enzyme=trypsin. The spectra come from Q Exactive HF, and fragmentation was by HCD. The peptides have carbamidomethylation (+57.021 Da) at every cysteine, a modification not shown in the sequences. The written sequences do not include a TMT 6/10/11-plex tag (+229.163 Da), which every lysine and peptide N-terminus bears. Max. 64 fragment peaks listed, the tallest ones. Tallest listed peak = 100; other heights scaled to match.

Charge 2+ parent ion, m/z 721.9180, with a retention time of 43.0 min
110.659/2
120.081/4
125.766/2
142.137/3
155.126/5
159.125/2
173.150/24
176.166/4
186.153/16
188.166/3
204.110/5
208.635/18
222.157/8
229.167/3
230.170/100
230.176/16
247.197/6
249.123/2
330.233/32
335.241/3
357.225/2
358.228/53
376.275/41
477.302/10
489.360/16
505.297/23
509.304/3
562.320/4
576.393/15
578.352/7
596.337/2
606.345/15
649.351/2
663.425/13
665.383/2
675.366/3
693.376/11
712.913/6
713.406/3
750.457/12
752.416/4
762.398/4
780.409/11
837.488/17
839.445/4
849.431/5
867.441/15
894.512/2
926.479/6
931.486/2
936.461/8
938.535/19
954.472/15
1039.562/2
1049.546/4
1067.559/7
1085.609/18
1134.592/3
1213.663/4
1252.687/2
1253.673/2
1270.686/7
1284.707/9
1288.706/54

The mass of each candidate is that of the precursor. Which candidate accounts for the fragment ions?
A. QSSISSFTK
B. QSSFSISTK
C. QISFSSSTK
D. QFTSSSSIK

The answer is D, QFTSSSSIK.

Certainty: near certain, 99%
Matched peaks:
y1	376.275
y2	489.360
y3	576.393
y4	663.425
y5	750.457
y6	837.488
y7	938.535
y8	1085.609
b1	358.228
b2	505.297
b3	606.345
b4	693.376
b5	780.409
b6	867.441
b7	954.472
b8	1067.559
b4-H2O	675.366
b5-H2O	762.398
b6-H2O	849.431
b7-H2O	936.461
b8-H2O	1049.546
a1	330.233
a2	477.302
a3	578.352
a4	665.383
a5	752.416
a6	839.445
a7	926.479
a8	1039.562
p-H2O++	712.913
p-NH3++	713.406
int FT	249.123
imm. F	120.081
whole tag	230.170